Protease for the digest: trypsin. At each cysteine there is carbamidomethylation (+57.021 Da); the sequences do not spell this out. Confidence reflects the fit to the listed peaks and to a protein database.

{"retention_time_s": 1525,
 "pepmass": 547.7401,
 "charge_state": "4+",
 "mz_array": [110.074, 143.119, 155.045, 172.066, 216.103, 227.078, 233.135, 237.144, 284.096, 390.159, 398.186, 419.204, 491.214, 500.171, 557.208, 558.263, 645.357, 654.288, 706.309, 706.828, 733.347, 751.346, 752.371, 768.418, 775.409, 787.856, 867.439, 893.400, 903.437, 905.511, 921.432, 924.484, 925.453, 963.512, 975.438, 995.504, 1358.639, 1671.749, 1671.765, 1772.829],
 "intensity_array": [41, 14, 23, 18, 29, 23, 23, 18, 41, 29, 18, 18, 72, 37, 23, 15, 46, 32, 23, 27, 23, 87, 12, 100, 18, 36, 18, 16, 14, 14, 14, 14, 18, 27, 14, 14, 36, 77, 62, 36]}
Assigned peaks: 491.214 -> y4, 654.288 -> y5, 751.346 -> y6, 975.438 -> y8, 706.309 -> y12(2+), 787.856 -> y13(2+), 1671.765 -> y14, 1772.829 -> y15, 172.066 -> b2, 733.347 -> y6-18, 155.045 -> b2-17, 284.096 -> b3-17, 500.171 -> b5-17, 390.159 -> internal PYE, 398.186 -> internal HPY, 110.074 -> immonium H
Interpretation: GNEDTPYEAVHSHPYPCSK
Reliability: 0.99
Formula: C94H134N26O33S
Precursor mass error: -0.7 ppm
Explained intensity: 48%
Bond coverage: 9 of 18
Residues whose order the peaks leave open: G1-N2, E3-D4, E8-H11, S12-H13, P16-K19